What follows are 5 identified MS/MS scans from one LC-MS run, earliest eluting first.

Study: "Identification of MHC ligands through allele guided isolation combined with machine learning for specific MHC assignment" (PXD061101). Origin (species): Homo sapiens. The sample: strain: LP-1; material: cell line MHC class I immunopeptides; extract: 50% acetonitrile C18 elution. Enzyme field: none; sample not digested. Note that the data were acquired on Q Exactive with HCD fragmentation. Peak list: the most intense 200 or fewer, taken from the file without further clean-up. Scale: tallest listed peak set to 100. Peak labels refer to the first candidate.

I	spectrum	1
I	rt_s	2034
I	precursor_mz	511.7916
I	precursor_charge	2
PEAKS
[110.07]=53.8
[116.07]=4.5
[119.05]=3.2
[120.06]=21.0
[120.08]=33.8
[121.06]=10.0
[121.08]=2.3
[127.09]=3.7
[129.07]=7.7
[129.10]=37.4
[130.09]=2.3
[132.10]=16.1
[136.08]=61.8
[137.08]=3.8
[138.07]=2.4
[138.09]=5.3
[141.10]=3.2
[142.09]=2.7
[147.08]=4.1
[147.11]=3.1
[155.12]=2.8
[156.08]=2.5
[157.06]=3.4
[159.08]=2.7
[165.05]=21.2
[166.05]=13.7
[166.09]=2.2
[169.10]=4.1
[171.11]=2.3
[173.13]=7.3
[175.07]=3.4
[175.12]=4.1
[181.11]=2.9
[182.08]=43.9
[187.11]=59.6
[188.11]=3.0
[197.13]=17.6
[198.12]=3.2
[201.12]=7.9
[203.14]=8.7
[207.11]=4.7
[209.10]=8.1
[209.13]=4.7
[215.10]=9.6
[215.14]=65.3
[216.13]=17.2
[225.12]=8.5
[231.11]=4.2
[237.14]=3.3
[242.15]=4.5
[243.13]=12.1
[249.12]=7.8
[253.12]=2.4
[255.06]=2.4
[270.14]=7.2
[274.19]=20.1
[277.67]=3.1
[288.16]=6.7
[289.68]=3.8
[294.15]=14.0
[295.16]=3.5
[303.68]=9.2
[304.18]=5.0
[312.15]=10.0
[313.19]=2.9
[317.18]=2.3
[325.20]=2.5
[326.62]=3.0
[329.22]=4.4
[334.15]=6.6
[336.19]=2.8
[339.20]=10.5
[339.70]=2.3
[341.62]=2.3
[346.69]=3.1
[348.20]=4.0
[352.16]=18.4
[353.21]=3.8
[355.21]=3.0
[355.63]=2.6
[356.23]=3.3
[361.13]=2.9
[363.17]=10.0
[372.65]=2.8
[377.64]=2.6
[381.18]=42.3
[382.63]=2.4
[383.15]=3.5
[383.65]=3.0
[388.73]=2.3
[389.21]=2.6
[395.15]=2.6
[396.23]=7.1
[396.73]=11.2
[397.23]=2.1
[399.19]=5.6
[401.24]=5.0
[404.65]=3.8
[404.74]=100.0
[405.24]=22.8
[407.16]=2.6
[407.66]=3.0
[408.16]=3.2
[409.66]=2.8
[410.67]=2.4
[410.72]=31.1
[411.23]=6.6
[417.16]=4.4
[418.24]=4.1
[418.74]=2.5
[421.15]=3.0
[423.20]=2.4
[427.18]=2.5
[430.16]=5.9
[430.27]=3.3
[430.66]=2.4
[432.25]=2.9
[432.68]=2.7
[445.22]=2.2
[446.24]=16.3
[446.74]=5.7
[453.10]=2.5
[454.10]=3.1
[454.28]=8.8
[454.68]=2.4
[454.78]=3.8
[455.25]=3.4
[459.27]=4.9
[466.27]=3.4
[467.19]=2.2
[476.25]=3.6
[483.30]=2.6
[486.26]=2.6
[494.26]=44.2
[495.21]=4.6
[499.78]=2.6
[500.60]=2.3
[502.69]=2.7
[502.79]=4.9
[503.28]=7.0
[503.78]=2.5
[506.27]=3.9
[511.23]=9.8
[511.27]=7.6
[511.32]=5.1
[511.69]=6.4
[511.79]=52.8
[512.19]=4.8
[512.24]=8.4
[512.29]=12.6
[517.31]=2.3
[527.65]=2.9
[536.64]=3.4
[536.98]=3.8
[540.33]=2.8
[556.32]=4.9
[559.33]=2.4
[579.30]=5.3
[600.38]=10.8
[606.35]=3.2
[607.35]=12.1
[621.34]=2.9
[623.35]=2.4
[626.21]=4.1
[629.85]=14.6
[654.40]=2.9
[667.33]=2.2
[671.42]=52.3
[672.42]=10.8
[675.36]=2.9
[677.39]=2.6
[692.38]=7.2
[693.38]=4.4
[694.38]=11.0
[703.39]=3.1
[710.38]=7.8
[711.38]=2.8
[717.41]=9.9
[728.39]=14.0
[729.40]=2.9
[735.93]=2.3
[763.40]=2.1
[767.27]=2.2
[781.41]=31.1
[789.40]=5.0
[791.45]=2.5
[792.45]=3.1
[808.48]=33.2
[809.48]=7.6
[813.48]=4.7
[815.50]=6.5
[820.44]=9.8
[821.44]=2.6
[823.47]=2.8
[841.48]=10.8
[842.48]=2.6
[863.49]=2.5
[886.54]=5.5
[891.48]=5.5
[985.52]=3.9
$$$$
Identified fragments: 132.10 [y1] | 203.14 [y2] | 600.38 [y5] | 671.42 [y6] | 808.48 [y7] | 404.74 [y7^2+] | 454.28 [y8^2+] | 215.10 [b2] | 352.16 [b3] | 423.20 [b4] | 579.30 [b5] | 692.38 [b6] | 346.69 [b6^2+] | 820.44 [b7] | 410.72 [b7^2+] | 891.48 [b8] | 446.24 [b8^2+] | 313.19 [y3-H2O] | 654.40 [y6-NH3] | 791.45 [y7-NH3] | 396.23 [y7-NH3^2+] | 334.15 [b3-H2O] | 675.36 [b6-NH3] | 187.11 [a2] | 792.45 [a7] | 863.49 [a8] | 502.79 [precursor-H2O^2+] | 503.28 [precursor-NH3^2+] | 511.79 [precursor^2+] | 110.07 [imm H] | 188.11 [a2 M+1] | 405.24 [y7^2+ M+1] | 411.23 [b7^2+ M+1] | 446.74 [b8^2+ M+1] | 454.78 [y8^2+ M+1] | 503.78 [precursor-NH3^2+ M+1] | 512.29 [precursor^2+ M+1] | 672.42 [y6 M+1] | 809.48 [y7 M+1] | 821.44 [b7 M+1]
Peptide matches:
1. DVHARLQAL - high
Observed mass: 1021.569 Da
Stretches of unproven order: none

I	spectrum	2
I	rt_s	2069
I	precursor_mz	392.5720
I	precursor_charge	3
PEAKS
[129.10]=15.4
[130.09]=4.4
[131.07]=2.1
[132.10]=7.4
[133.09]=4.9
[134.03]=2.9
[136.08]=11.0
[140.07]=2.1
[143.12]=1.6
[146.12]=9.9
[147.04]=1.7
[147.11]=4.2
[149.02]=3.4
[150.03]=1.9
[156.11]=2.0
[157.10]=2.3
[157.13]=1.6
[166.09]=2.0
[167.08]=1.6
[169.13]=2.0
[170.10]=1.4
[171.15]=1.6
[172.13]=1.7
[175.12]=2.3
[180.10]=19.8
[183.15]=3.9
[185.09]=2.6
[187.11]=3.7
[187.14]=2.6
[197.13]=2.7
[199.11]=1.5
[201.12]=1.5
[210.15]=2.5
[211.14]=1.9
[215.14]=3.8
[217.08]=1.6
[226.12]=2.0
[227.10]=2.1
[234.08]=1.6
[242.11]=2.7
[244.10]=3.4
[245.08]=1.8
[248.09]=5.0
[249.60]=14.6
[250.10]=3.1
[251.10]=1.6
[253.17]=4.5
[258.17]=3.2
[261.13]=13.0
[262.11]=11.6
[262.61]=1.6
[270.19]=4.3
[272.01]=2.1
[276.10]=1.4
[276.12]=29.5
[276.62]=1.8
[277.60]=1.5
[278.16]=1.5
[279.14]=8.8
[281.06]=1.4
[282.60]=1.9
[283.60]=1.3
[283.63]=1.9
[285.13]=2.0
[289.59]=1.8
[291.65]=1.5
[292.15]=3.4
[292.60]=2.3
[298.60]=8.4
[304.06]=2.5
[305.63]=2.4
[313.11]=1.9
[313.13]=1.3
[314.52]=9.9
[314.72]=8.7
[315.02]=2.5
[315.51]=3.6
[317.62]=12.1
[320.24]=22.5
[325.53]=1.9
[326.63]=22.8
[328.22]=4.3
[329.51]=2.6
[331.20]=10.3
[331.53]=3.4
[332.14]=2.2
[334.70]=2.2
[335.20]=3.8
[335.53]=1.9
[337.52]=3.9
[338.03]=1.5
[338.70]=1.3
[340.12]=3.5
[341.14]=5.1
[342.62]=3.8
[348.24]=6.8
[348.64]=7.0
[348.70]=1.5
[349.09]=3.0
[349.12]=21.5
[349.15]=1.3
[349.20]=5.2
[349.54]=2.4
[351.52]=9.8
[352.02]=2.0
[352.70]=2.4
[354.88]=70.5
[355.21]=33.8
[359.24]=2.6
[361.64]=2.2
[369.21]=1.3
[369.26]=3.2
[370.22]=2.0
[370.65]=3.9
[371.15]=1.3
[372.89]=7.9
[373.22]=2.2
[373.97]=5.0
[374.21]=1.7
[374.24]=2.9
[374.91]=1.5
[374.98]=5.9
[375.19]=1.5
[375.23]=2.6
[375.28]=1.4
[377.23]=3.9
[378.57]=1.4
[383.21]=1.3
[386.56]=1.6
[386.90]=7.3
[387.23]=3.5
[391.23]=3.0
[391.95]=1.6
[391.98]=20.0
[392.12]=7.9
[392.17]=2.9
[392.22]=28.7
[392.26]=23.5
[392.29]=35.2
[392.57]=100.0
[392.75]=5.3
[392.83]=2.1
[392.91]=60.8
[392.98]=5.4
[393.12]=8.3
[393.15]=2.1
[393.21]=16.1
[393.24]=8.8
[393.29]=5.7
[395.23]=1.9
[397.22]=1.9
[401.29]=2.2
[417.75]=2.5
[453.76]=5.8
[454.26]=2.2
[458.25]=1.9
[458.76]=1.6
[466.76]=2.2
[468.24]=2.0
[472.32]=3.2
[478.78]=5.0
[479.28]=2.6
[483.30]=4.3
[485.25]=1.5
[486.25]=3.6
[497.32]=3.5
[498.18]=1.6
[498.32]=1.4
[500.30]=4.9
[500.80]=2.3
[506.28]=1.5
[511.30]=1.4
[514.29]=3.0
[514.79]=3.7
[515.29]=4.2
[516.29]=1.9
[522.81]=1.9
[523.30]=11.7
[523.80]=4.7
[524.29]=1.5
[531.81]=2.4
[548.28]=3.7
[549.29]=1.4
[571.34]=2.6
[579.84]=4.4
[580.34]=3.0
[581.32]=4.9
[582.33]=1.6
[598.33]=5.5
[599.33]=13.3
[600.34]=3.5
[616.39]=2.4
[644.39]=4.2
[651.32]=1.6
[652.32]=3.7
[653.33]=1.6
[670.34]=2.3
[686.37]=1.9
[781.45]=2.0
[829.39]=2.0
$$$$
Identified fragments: 132.10 [y1] | 359.24 [y3] | 472.32 [y4] | 314.72 [y5^2+] | 453.76 [y7^2+] | 531.81 [y8^2+] | 354.88 [y8^3+] | 270.19 [b2] | 548.28 [b4] | 352.70 [b5^2+] | 522.81 [b8^2+] | 523.30 [y8-NH3^2+] | 253.17 [b2-NH3] | 686.37 [b5-H2O] | 478.78 [b7-NH3^2+] | 514.29 [b8-NH3^2+] | 386.90 [precursor-NH3^3+] | 392.57 [precursor^3+] | 136.08 [imm Y] | 355.21 [y8^3+ M+1] | 387.23 [precursor-NH3^3+ M+1] | 392.91 [precursor^3+ M+1] | 454.26 [y7^2+ M+1] | 479.28 [b7-NH3^2+ M+1] | 514.79 [b8-NH3^2+ M+1] | 515.29 [b8-NH3^2+ M+2] | 523.80 [y8-NH3^2+ M+1] | 549.29 [b4 M+1]
Peptide matches:
1. LRYDRLRAL - fairly high
Observed mass: 1174.694 Da
Stretches of unproven order: Y3-D4, R7-A8
Likely interfering peptide: RLVQFHFTK (3+, m/z 392.56): 147.11 [y1] | 369.26 [b3] | 395.23 [y3] | 497.32 [b4] | 644.39 [b5] | 781.45 [b6]

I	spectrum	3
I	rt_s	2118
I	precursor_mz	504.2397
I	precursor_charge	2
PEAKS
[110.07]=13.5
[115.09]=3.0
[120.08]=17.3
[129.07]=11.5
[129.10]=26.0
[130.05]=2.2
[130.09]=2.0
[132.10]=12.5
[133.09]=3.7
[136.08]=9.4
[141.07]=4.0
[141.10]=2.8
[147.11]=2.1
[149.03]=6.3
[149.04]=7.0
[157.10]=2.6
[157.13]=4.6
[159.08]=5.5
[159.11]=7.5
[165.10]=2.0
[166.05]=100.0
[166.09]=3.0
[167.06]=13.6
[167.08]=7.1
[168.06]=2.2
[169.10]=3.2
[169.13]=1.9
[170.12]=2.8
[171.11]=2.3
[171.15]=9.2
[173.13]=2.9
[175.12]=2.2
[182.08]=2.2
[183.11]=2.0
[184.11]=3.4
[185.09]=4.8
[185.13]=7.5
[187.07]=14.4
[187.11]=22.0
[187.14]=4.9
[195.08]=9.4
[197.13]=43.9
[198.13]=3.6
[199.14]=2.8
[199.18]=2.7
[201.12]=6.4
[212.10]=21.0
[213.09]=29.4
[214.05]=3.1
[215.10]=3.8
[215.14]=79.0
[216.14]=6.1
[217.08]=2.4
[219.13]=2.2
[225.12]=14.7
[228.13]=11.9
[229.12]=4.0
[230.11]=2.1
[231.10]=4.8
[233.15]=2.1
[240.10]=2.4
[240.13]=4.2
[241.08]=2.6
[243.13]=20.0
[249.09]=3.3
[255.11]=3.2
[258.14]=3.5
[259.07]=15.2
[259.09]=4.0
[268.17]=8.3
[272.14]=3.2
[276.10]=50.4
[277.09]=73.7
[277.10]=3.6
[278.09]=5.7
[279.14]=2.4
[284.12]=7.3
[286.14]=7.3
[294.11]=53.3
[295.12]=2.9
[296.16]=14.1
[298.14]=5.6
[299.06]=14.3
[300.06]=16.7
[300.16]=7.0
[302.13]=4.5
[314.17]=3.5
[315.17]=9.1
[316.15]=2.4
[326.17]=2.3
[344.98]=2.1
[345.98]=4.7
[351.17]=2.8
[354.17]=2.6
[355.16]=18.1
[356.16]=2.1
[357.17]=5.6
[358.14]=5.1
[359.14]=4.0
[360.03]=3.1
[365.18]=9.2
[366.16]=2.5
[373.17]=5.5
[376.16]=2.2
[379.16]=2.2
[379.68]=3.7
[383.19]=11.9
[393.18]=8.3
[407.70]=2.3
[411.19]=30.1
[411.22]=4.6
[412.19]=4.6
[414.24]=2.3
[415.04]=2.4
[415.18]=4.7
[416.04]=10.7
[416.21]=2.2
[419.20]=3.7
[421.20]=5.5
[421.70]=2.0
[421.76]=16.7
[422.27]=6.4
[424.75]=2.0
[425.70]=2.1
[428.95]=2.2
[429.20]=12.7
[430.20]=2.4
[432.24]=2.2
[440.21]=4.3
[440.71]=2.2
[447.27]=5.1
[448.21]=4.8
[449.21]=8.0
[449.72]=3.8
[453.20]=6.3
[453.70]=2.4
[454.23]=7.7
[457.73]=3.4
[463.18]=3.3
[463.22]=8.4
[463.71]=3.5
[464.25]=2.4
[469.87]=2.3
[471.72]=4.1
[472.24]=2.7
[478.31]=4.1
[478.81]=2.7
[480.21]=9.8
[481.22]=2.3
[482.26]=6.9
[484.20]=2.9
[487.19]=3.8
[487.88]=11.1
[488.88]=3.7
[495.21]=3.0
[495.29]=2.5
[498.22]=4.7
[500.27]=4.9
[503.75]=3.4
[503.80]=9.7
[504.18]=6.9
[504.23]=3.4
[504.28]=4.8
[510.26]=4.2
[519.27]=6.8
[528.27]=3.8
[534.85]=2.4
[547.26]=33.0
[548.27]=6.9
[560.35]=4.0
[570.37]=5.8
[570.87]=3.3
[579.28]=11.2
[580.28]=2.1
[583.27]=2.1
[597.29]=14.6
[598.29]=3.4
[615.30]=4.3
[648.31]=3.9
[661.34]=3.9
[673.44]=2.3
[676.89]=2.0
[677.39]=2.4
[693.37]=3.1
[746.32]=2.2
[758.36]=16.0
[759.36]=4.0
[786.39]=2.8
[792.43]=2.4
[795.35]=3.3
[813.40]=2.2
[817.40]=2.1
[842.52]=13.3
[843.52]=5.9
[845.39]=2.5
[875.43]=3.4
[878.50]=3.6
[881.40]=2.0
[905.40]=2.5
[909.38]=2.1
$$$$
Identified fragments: 166.05 [y1] | 294.11 [y2] | 393.18 [y3] | 480.21 [y4] | 579.28 [y5] | 243.13 [b2] | 314.17 [b3] | 429.20 [b4] | 528.27 [b5] | 615.30 [b6] | 230.11 [y2-CH4SO] | 276.10 [y2-H2O] | 277.09 [y2-NH3] | 376.16 [y3-NH3] | 416.21 [y4-CH4SO] | 463.18 [y4-NH3] | 225.12 [b2-H2O] | 296.16 [b3-H2O] | 411.19 [b4-H2O] | 510.26 [b5-H2O] | 597.29 [b6-H2O] | 215.14 [a2] | 500.27 [a5] | 472.24 [precursor-CH4SO^2+] | 284.12 [DVS-H2O internal] | 286.14 [ADV internal] | 300.16 [IAD internal] | 302.13 [DVS internal] | 315.17 [SVQ internal] | 373.17 [ADVS internal] | 414.24 [VSVQ internal] | 167.06 [y1 M+1] | 216.14 [a2 M+1] | 277.10 [y2-H2O M+1] | 278.09 [y2-NH3 M+1] | 295.12 [y2 M+1] | 412.19 [b4-H2O M+1] | 430.20 [b4 M+1] | 481.22 [y4 M+1] | 580.28 [y5 M+1] | 598.29 [b6-H2O M+1]
Peptide matches:
1. EIADVSVQM[Oxidation] - high
Observed mass: 1006.465 Da
Stretches of unproven order: E1-I2

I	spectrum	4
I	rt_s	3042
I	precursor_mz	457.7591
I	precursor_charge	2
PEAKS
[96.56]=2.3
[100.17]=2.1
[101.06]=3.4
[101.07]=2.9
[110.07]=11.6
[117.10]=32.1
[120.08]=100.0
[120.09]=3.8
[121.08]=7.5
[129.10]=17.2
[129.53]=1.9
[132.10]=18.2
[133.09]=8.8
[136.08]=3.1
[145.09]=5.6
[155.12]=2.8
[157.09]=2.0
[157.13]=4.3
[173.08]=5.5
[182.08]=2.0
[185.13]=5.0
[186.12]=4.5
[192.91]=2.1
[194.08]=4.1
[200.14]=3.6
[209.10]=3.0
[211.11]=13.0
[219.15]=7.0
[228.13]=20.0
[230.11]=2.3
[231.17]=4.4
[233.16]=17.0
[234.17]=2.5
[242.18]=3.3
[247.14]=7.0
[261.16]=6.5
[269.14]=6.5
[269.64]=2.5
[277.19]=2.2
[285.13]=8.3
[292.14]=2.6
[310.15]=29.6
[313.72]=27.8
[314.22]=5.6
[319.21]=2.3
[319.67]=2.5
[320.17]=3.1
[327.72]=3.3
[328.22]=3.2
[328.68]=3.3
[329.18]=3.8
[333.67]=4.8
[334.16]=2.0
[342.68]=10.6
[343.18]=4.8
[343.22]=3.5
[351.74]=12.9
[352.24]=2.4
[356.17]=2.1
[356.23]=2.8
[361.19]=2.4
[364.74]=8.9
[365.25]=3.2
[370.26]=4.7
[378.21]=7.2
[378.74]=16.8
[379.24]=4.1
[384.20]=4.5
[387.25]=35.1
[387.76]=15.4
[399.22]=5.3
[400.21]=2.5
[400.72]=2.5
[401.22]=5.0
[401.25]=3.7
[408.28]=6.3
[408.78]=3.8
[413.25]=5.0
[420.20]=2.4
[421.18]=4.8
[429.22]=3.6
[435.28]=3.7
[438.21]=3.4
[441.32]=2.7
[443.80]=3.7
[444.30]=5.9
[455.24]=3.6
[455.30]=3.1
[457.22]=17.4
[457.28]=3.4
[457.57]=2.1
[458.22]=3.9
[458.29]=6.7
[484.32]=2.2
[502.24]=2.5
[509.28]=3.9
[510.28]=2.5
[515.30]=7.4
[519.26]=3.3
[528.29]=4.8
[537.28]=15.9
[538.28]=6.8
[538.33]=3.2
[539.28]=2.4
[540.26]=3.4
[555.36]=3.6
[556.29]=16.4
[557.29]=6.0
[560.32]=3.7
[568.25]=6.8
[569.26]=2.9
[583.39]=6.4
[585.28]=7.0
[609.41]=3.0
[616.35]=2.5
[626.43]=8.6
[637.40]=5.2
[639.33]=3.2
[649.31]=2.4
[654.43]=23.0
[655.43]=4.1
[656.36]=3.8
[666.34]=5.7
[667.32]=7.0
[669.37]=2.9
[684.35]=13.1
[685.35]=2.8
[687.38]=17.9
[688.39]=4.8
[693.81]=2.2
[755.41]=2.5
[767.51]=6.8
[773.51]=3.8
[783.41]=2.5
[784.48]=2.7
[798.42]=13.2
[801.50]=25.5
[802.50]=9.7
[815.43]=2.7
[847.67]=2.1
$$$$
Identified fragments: 132.10 [y1] | 231.17 [y2] | 515.30 [y4] | 687.38 [y6] | 228.13 [b2] | 329.18 [b3] | 400.21 [b4] | 537.28 [b5] | 269.14 [b5^2+] | 684.35 [b6] | 342.68 [b6^2+] | 783.41 [b7] | 669.37 [y6-H2O] | 798.42 [y7-NH3] | 399.22 [y7-H2O^2+] | 211.11 [b2-NH3] | 519.26 [b5-H2O] | 666.34 [b6-H2O] | 667.32 [b6-NH3] | 333.67 [b6-H2O^2+] | 334.16 [b6-NH3^2+] | 200.14 [a2] | 509.28 [a5] | 292.14 [TAH-H2O internal] | 310.15 [TAH internal] | 356.17 [AHF internal] | 384.20 [HFV internal] | 438.21 [QTAH internal] | 455.24 [AHFV internal] | 457.22 [TAHF internal] | 101.07 [imm Q] | 110.07 [imm H] | 120.08 [imm F] | 121.08 [imm F M+1] | 269.64 [b5^2+ M+1] | 343.18 [b6^2+ M+1] | 458.22 [TAHF internal M+1] | 510.28 [a5 M+1] | 538.28 [b5 M+1] | 539.28 [b5 M+2] | 685.35 [b6 M+1] | 688.39 [y6 M+1]
Peptide matches:
1. VQTAHFVL - high
Observed mass: 913.504 Da
Stretches of unproven order: V1-Q2

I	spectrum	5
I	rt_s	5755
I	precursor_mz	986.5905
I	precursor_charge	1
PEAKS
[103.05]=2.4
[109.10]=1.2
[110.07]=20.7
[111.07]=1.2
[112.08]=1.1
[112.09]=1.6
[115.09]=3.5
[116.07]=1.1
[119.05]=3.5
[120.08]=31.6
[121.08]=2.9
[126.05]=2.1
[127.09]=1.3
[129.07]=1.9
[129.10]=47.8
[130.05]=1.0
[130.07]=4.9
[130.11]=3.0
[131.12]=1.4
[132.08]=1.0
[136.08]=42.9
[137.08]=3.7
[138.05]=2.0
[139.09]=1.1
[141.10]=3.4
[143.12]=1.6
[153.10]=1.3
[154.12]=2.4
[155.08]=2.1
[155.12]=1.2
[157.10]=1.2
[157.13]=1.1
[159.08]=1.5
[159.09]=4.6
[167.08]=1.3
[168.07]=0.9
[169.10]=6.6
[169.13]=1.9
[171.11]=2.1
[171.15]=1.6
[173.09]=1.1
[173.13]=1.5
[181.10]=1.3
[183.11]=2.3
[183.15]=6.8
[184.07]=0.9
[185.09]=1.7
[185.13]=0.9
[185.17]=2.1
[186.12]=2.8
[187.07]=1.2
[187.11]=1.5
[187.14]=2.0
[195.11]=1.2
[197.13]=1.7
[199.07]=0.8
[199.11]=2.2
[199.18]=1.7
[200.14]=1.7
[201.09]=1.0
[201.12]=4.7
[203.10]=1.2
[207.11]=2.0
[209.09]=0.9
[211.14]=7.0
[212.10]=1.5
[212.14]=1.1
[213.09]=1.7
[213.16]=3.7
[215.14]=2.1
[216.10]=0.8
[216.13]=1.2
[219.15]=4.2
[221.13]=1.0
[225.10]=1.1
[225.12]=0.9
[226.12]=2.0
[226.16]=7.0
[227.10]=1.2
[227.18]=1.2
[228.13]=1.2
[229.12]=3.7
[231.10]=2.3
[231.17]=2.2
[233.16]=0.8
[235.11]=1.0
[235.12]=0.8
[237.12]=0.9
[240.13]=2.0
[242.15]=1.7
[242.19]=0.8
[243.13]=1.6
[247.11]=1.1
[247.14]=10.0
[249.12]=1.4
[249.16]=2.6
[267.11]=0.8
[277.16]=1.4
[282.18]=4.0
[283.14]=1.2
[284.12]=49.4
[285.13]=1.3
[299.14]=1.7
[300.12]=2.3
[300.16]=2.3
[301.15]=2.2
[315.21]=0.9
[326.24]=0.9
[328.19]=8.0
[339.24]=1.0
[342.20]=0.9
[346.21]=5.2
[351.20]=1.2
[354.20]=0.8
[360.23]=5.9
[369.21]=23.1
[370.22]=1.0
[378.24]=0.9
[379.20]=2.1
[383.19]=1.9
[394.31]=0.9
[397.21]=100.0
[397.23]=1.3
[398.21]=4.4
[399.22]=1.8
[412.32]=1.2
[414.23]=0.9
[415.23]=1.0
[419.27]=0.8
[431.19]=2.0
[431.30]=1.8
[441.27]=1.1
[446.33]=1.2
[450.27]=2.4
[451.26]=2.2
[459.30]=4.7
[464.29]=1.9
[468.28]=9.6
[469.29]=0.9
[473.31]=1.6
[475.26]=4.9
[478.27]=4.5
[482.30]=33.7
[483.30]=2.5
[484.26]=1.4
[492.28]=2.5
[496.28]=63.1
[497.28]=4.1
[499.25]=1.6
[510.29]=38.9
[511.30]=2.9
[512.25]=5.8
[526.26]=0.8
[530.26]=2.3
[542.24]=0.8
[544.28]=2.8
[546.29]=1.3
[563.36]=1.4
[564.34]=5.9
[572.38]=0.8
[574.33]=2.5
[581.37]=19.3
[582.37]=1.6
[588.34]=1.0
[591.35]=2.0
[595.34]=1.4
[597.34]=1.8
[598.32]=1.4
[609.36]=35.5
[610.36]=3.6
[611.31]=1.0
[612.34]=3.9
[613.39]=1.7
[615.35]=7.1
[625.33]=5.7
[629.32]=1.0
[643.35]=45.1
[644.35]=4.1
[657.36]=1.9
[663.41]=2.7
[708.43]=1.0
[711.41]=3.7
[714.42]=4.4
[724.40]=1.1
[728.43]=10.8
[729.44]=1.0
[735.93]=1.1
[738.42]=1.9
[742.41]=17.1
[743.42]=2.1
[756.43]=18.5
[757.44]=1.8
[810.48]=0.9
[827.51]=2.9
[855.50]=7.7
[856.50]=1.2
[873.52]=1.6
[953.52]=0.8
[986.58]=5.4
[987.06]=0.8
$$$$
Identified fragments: 231.17 [y2] | 378.24 [y3] | 873.52 [y8] | 211.14 [b2] | 282.18 [b3] | 397.21 [b4] | 510.29 [b5] | 609.36 [b6] | 756.43 [b7] | 855.50 [b8] | 213.16 [y2-H2O] | 360.23 [y3-H2O] | 459.30 [y4-H2O] | 379.20 [b4-H2O] | 492.28 [b5-H2O] | 591.35 [b6-H2O] | 738.42 [b7-H2O] | 183.15 [a2] | 369.21 [a4] | 482.30 [a5] | 581.37 [a6] | 728.43 [a7] | 827.51 [a8] | 284.12 [PAD internal] | 300.16 [ADI internal] | 328.19 [DIV internal] | 346.21 [VFV internal] | 399.22 [ADIV internal] | 475.26 [DIVF internal] | 496.28 [PADIV internal] | 643.35 [PADIVF internal] | 120.08 [imm F] | 121.08 [imm F M+1] | 285.13 [PAD internal M+1] | 370.22 [a4 M+1] | 398.21 [b4 M+1] | 483.30 [a5 M+1] | 497.28 [PADIV internal M+1] | 511.30 [b5 M+1] | 582.37 [a6 M+1] | 610.36 [b6 M+1] | 644.35 [PADIVF internal M+1] | 729.44 [a7 M+1] | 757.44 [b7 M+1] | 856.50 [b8 M+1]
Peptide matches:
1. IPADIVFVL - high
Observed mass: 985.583 Da
Stretches of unproven order: none